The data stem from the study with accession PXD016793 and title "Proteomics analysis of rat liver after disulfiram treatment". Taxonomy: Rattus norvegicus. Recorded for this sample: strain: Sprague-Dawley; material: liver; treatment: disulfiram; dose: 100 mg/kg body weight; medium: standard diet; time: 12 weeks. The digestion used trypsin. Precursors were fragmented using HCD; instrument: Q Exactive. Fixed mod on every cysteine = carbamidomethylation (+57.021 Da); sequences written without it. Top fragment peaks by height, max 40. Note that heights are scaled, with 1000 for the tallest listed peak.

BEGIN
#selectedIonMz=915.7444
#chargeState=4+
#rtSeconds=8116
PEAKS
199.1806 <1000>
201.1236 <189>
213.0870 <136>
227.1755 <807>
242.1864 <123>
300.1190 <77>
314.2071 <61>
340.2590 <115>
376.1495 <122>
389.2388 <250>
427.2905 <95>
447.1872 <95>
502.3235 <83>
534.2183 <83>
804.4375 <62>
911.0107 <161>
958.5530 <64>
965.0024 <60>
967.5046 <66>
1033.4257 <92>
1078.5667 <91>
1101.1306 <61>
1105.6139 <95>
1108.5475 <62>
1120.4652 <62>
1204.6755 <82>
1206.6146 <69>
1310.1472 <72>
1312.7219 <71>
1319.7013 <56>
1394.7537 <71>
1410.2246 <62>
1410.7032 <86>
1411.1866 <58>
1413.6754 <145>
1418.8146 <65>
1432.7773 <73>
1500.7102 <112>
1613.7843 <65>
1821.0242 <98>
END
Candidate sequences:
- LIISPDYAYGATGHPGIIPPHATLVFDVELLKLE, 0.90
Modifications: none
Chemical formula: C173H267N39O48
Calculated monoisotopic mass: 3658.9651 Da
Precursor mass error: -4.5 ppm
Intensity explained: 76%
Bonds covered: 13 of 33
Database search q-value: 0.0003
Protein's organism: Rattus norvegicus
Order not fixed by the main ion series: P5-Y9, G10-H14, P15-G16, P19-A22, T23-L24, D27-L30, K32-E34
Identified fragments: 389.2388 -> y3, 502.3235 -> y4, 958.5530 -> y8, 1105.6139 -> y9, 1204.6755 -> y10, 1418.8146 -> y12, 1821.0242 -> y16, 911.0107 -> y16^2, 1101.1306 -> y20^2, 1312.7219 -> y25^2, 1078.5667 -> y30^3, 227.1755 -> b2, 340.2590 -> b3, 427.2905 -> b4, 1613.7843 -> b16, 199.1806 -> a2, 201.1236 -> int IS, 213.0870 -> int PD, 242.1864 -> int LK, 300.1190 -> int SPD, 314.2071 -> int IIS, 376.1495 -> int PDY, 447.1872 -> int PDYA